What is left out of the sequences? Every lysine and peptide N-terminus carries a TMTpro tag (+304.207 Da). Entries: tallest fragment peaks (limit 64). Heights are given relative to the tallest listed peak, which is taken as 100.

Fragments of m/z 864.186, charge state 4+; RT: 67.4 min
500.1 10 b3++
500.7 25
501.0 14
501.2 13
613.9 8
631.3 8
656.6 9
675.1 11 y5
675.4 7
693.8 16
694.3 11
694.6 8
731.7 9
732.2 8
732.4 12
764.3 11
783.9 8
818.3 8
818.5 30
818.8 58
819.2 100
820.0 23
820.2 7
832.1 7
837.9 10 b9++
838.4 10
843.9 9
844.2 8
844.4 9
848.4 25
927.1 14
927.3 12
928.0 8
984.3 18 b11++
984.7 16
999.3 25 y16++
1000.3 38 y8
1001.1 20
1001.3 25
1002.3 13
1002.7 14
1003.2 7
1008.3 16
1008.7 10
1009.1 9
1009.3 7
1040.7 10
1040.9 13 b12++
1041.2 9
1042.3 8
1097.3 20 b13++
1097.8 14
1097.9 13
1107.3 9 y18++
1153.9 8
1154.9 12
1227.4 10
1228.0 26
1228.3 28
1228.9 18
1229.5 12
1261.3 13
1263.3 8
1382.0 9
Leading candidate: FNKDQQSAFYEILNM[+15.9949]PN[+0.9840]LNEEQR
Confidence: 60%
Runners-up: FNKDQQSAFYEILNM[+15.9949]PNLN[+0.9840]EEQR (confidence 10%); FNKDQQSAFYEILNM[+15.9949]PNLNEEQ[+0.9840]R (confidence 10%); FNKDQQSAFYEILN[+0.9840]M[+15.9949]PNLNEEQR (confidence 5%)
The site of the modification is ambiguous.
Protein: Immunoglobulin G-binding protein A (spa, P38507) | Residues: 100-122 | Organism: Staphylococcus aureus | Precursor neutral mass: 3452.715 Da

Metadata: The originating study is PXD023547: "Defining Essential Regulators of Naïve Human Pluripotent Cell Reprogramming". The analysed material came from Homo sapiens. The study identifies regulators of human primed-to-naïve pluripotent stem cell reprogramming using a genome-wide CRISPR screen. The mass spectrometry part uses qPLEX-RIME to compare chromatin-bound interactors of the PRC1.3 subunit PCGF3 in primed cells, primed cells after 48 hours in 5i/L/A reprogramming medium, naïve cells and primed cells lacking PCGF3/5, multiplexed with TMT 16-plex. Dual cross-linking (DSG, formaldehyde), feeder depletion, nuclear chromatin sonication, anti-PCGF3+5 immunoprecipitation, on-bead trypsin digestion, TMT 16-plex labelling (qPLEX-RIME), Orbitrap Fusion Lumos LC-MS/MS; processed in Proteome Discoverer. Sample details: material: pluripotent stem cell chromatin; extract: anti-PCGF3+5 chromatin immunoprecipitation (RIME). For digestion, trypsin was used. Instrument: Orbitrap Fusion Lumos (fragmentation by CID). The fragment scans are low resolution (about ±0.5 m/z).